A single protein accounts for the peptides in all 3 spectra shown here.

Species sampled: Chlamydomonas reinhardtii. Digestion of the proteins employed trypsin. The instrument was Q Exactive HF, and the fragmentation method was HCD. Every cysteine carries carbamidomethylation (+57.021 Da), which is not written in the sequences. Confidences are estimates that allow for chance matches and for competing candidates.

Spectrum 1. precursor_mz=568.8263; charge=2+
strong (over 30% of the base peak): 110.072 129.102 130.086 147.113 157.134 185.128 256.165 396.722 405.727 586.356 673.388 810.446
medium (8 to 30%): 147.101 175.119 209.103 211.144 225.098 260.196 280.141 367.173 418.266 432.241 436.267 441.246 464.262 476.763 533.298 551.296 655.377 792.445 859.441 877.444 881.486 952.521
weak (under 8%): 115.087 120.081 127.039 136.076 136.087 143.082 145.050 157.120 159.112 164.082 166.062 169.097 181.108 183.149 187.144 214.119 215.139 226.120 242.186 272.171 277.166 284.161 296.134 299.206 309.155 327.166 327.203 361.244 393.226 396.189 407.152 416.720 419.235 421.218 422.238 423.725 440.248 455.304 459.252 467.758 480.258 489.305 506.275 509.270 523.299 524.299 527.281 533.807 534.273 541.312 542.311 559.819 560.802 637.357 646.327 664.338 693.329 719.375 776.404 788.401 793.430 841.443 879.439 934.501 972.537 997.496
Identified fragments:
y1+: 147.113
y2+: 260.196
y3+: 361.244
y4+: 418.266
y5+: 489.305
y6+: 586.356
y7+: 673.388
y8+: 810.446
y8++: 405.727
y9+: 881.486
y9++: 441.246
y10+: 952.521
y10++: 476.763
b2+: 185.128
b3+: 256.165
b4+: 327.203
b5+: 464.262
b6+: 551.296
b9+: 776.404
b10+: 877.444
y1-H2O+: 129.102
y1-NH3+: 130.086
y2-H2O+: 242.186
y7-H2O+: 655.377
y8-H2O++: 396.722
y9-H2O++: 432.241
y10-H2O++: 467.758
y11-H2O++: 524.299
b10-H2O+: 859.441
a2+: 157.134
a4+: 299.206
a5+: 436.267
a6+: 523.299
precursor-H2O++: 559.819
AA-CO internal: 115.087
AA internal: 143.082
PA internal: 169.097
AH-CO internal: 181.108
TL-CO internal: 187.144
AH internal: 209.103
TL internal: 215.139
HS internal: 225.098
PAG internal: 226.120
AAH internal: 280.141
AHS internal: 296.134
PAGT internal: 327.166
AAHS internal: 367.173
LAAH internal: 393.226
PAGTL internal: 440.248
imm(H): 110.072
Rank 1: ALAAHSPAGTLK, 0.99

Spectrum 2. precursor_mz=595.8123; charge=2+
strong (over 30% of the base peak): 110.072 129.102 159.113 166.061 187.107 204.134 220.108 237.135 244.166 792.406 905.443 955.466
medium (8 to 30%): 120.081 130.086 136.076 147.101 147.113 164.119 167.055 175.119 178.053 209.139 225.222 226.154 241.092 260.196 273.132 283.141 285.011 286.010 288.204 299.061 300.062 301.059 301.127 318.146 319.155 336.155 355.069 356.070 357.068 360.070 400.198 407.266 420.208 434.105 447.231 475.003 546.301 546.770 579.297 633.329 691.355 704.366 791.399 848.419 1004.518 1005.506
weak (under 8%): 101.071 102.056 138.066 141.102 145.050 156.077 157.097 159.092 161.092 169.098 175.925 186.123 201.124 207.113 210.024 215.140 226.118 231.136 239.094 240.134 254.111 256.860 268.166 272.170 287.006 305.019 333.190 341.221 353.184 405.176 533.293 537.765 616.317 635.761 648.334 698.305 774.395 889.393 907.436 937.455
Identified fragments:
y1+: 175.119
y4+: 447.231
y5+: 546.301
y6+: 633.329
y7+: 704.366
y8+: 791.399
y9+: 848.419
y10+: 905.443
y11+: 1004.518
b2+: 187.107
b2-H2O+: 169.098
b3-H2O+: 268.166
a2+: 159.113
Rank 1: SVVGGSASVANSR, 0.99

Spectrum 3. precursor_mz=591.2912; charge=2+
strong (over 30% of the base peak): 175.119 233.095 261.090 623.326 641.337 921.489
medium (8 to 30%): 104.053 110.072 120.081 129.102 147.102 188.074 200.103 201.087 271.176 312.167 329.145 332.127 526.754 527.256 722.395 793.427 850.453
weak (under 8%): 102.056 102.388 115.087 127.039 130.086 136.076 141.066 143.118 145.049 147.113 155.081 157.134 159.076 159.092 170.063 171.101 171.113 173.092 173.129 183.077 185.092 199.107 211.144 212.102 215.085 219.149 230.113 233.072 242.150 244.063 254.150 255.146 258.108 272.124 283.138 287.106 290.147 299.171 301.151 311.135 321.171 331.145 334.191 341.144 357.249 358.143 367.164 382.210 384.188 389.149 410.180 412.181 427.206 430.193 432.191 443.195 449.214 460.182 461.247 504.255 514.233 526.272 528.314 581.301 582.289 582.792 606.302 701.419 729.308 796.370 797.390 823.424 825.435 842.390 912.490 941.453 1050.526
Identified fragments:
y1+: 175.119
y2+: 290.147
y3+: 427.206
y4+: 526.272
y5+: 623.326
y5++: 312.167
y6+: 722.395
y7+: 793.427
y8+: 850.453
y9+: 921.489
y9++: 461.247
y10+: 1050.526
b2+: 261.090
b3+: 332.127
b4+: 389.149
b5+: 460.182
y3-NH3+: 410.180
y5-NH3+: 606.302
a2+: 233.095
a5+: 432.191
precursor-H2O++: 582.289
AV-CO internal: 143.118
AV internal: 171.113
EA-CO internal: 173.092
EA-H2O internal: 183.077
AGA internal: 200.103
EA internal: 201.087
EAG internal: 258.108
AGAV internal: 299.171
EAGA internal: 329.145
PVHD internal: 449.214
imm(E): 102.056
imm(M): 104.053
imm(H): 110.072
precursor-H2O++ 13C: 582.792
Rank 1: MEAGAVPVHDR, 0.99

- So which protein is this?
  Kinesin motor domain-containing protein (CHLRE_12g546100v5, A0A2K3D6I6).

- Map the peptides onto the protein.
  SVVGGSASVANSR (564-576), MEAGAVPVHDR (791-801), ALAAHSPAGTLK (977-988).

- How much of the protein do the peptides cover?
  3% coverage, from 36 of 1054 residues.